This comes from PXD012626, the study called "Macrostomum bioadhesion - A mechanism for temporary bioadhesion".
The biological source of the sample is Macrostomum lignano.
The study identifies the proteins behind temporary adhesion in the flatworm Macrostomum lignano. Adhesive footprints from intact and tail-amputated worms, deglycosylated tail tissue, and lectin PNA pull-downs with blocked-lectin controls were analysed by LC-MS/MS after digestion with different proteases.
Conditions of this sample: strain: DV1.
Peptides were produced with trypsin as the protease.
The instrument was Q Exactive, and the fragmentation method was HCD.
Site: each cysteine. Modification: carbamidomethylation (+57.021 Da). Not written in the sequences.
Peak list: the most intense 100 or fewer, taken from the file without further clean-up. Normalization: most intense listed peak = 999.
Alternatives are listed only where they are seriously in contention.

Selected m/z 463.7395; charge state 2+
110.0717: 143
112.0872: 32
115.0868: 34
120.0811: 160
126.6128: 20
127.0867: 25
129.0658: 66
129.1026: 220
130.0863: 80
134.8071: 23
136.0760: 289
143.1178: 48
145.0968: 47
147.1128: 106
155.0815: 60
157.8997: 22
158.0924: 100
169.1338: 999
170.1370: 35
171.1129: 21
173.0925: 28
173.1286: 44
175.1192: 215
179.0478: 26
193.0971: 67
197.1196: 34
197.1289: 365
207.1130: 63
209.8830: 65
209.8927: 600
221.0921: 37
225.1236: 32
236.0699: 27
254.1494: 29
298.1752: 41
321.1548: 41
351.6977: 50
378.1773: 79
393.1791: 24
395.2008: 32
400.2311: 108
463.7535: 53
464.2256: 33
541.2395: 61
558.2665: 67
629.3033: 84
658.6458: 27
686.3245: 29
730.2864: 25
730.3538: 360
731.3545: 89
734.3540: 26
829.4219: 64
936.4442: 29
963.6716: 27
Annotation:
  112.0872 imm R-NH3
  136.0760 imm Y
  145.0968 TA-CO internal
  155.0815 TA-H2O internal
  158.0924 y1-NH3+
  169.1338 a2+
  170.1370 a2+ M+1
  173.0925 TA internal
  175.1192 y1+
  193.0971 YG-CO internal
  197.1289 b2+
  221.0921 YG internal
  298.1752 b3+
  321.1548 y2-NH3+
  378.1773 y3-NH3+
  393.1791 TAYG internal
  395.2008 y3+
  541.2395 y4-NH3+
  558.2665 y4+
  629.3033 y5+
  730.3538 y6+
  731.3545 y6+ M+1
  734.3540 b7-H2O+
  829.4219 y7+
Call: PVTAYGYR (confident)
Mods: none | Elemental formula: C43H63N11O12 | Precursor mass error: -1.4 ppm | Bond coverage: 6 of 7 | Cleavage: one end was not made by the enzyme | Residues whose order the peaks leave open: G6-Y7